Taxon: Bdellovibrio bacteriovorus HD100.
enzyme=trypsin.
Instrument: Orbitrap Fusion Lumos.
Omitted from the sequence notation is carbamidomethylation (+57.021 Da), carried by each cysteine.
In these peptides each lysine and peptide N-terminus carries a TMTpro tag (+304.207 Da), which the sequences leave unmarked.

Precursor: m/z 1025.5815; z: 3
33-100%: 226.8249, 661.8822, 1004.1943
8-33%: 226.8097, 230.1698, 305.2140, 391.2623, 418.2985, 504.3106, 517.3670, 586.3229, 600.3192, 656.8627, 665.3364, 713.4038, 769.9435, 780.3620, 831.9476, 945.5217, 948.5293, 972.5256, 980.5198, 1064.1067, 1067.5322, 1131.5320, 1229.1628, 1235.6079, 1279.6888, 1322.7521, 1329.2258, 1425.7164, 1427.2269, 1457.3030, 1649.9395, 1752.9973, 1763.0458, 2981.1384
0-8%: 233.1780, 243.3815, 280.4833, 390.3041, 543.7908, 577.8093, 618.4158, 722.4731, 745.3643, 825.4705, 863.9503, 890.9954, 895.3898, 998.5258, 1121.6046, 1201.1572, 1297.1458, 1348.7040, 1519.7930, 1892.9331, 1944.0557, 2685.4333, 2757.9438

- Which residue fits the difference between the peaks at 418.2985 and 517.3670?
  The spacing of 99.0685 matches valine (V), whose residue mass is 99.0684.

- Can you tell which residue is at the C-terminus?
  The residue is lysine (K).

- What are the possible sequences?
  LVTGGTDNHLILVDLSDREITGK
Estimated confidence: 99%
Also possible: none close

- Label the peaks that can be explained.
  722.4731 y4, 504.3106 y6^2, 1322.7521 y9, 661.8822 y9^2, 1649.9395 y12, 825.4705 y12^2, 1064.1067 y16^2, 1229.1628 y20^2, 1279.6888 y21^2, 1329.2258 y22^2, 418.2985 b1, 517.3670 b2, 618.4158 b3, 948.5293 b7, 600.3192 b9^2, 656.8627 b10^2, 713.4038 b11^2, 769.9435 b12^2, 390.3041 a1, 305.2140 intact tag
Likely co-fragmented peptide: NM[Oxidation]STYVDYKINLLDDNQFTR (3+), giving 665.3364 y5, 780.3620 y6, 895.3898 y7, 1131.5320 b7, 1235.6079 y10, 1944.0557 y13